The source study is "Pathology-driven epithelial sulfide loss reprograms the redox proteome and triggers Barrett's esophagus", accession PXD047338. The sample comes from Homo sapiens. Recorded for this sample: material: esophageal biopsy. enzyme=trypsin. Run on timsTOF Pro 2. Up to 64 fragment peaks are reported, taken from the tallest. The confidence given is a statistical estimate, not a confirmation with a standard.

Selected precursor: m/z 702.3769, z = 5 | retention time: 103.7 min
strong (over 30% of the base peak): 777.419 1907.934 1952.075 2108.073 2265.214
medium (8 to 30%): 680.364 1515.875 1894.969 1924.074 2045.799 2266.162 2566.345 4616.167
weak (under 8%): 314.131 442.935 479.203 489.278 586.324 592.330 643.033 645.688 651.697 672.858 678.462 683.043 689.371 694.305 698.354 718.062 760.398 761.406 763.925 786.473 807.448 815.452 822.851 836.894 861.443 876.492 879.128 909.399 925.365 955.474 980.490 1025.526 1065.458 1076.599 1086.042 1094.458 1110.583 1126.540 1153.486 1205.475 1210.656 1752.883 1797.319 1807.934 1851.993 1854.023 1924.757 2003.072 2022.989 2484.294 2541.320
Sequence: LKDEVLKETVSQRPGATVPTDFATFPSSAFLR
Estimated probability: 0.90
Other candidates: none
Theoretical neutral mass: 3506.8409 Da | Mass error: +2.0 ppm | Bond coverage: 8 of 31 | Order not fixed by the main ion series: L1-S11, Q12-R13, P14-A16, T17-V18, P19-D21, F22-A23, T24-F25, S27-R32
Fragment annotation:
y7: 777.419
b18: 1952.075
b21: 2265.214
y21: 2266.162
b24-H2O: 2566.345
y6: 680.364
a18: 1924.074
y4-NH3: 489.278
y9: 1025.526
b13^2: 763.925
b16^2: 876.492
y7-NH3: 760.398
internal PTD: 314.131